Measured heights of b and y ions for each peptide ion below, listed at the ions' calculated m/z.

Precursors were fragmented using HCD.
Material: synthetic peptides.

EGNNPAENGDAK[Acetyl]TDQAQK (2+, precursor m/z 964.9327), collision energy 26
147.113 9 y1
275.171 13 y2
301.114 2 b3
346.208 22 y3
415.157 23 b4
474.267 19 y4
512.210 2 b5
583.247 10 b6
589.294 21 y5
690.342 50 y6
712.290 13 b7
757.858 100 y14++
814.879 15 y15++
826.333 7 b8
827.851 5 b16++
860.447 28 y7
871.901 6 y16++
900.411 3 y17++
931.484 28 y8
998.381 9 b10
1046.511 12 y9
1069.418 6 b11
1103.533 53 y10
1217.576 68 y11
1239.524 8 b12
1346.618 35 y12
1417.655 10 y13
1455.598 5 b14
1514.708 50 y14

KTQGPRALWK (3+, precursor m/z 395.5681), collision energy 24
147.113 10 y1
333.192 3 y2
414.248 4 y7++
426.756 6 b8++
478.277 17 y8++
519.796 21 b9++
528.801 100 y9++
827.489 3 y7
852.505 2 b8

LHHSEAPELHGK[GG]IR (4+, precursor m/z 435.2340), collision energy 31
175.119 7 y1
194.608 4 b3++
238.124 4 b4++
251.150 19 b2
265.674 1 y3++
288.203 6 y2
302.646 21 b5++
338.164 17 b6++
355.205 33 y8+++
362.714 42 y5++
386.690 7 b7++
388.209 20 b3
419.256 23 y6++
451.212 5 b8++
483.778 12 y7++
496.595 15 y12+++
507.754 2 b9++
530.341 9 y3
532.304 100 y8++
542.282 29 y13+++
567.823 26 y9++
576.283 2 b10++
587.362 84 y4
604.284 12 b5
632.344 2 y10++
675.321 14 b6
675.860 15 y11++
724.421 41 y5
744.389 8 y12++
837.505 15 y6
901.416 9 b8
966.548 8 y7
1063.601 4 y8

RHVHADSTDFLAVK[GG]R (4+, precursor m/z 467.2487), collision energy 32
175.119 7 y1
265.651 3 b4++
294.167 2 b2
301.169 2 b5++
358.683 11 b6++
393.236 6 b3
402.199 6 b7++
417.257 12 y2
452.723 2 b8++
510.236 100 b9++
516.325 23 y3
530.295 5 b4
583.771 14 b10++
587.362 55 y4
601.332 4 b5
640.313 1 b11++
700.446 7 y5
716.359 3 b6
803.391 1 b7
1019.465 10 b9
1166.534 1 b10

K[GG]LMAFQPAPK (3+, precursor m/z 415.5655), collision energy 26
147.113 10 y1
206.631 19 y4++
244.138 2 b3++
244.166 66 y2
315.203 7 y3
353.191 4 b5++
356.229 17 b2
412.255 100 y4
445.234 2 y8++
487.270 20 b3
540.314 6 y5
558.307 57 b4
687.382 15 y6
705.375 41 b5
758.420 19 y7
833.434 3 b6
889.460 2 y8

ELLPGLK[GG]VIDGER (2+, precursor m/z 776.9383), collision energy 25
243.134 12 b2
356.218 4 b3
361.183 4 y3
476.210 2 y4
510.292 2 b5
589.294 2 y5
599.333 100 y10++
623.376 1 b6
655.875 16 y11++
688.362 3 y6
930.500 4 y7
1100.606 2 y9
1197.659 21 y10